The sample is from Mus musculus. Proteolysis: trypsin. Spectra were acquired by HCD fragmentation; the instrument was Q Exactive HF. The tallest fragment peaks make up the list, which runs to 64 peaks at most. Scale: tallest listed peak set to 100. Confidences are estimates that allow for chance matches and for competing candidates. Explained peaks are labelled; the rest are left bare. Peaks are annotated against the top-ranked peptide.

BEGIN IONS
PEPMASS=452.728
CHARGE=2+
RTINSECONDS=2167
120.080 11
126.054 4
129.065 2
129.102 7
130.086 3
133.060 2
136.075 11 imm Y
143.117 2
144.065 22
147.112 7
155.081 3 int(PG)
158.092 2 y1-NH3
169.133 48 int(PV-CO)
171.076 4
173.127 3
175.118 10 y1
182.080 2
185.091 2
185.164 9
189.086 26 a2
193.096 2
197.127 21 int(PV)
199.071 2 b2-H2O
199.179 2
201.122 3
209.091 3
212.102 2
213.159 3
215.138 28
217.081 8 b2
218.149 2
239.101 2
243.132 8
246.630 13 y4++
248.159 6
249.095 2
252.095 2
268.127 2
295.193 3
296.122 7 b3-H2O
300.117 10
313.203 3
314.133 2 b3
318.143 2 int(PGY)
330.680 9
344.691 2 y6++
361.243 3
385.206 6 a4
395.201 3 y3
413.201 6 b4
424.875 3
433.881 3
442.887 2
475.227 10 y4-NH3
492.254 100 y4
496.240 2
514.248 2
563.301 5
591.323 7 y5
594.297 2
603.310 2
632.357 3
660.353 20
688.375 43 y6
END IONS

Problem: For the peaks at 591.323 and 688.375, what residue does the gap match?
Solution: The residue matching the gap of 97.052 is proline (P), residue mass 97.053.

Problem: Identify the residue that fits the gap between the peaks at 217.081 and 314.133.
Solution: Gap of 97.052 observed, consistent with residue mass 97.053 for proline (P).

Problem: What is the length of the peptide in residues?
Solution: Peptide length = 8 residues.

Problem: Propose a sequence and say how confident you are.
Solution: DTPVPGYR
Confidence in the match: 98%